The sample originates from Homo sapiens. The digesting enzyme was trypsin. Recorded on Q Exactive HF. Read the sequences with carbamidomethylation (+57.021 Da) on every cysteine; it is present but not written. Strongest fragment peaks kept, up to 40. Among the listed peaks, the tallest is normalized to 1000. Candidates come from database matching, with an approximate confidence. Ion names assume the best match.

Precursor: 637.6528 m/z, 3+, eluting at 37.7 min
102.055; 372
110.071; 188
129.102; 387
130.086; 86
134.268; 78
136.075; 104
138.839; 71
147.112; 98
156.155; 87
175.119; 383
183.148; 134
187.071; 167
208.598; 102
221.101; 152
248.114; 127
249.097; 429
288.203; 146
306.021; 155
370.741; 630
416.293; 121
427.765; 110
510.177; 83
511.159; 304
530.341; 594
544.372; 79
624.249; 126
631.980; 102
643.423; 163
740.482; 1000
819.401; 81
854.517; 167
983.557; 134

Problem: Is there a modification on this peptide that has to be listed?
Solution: Yes (oxidation on M3).

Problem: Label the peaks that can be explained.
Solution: y1 +R at 175.12; y2 +L at 288.20; y3 +K at 416.29; y4 +N at 530.34; y5 +L at 643.42; y6 +P at 740.48; y6 2+ at 370.74; y7 +N at 854.52; y7 2+ at 427.77; y8 +E at 983.56; b2-H2O at 248.11; b2-NH3 at 249.10; b4-H2O at 510.18; b4-NH3 at 511.16; b5-NH3 at 624.25; parent-NH3 3+ at 631.98; internal GE at 187.07; imm. E at 102.06; imm. H at 110.07

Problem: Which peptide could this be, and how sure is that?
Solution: QHM[Oxidation]DITGEENPLNKLR
Confidence in the match: 0.99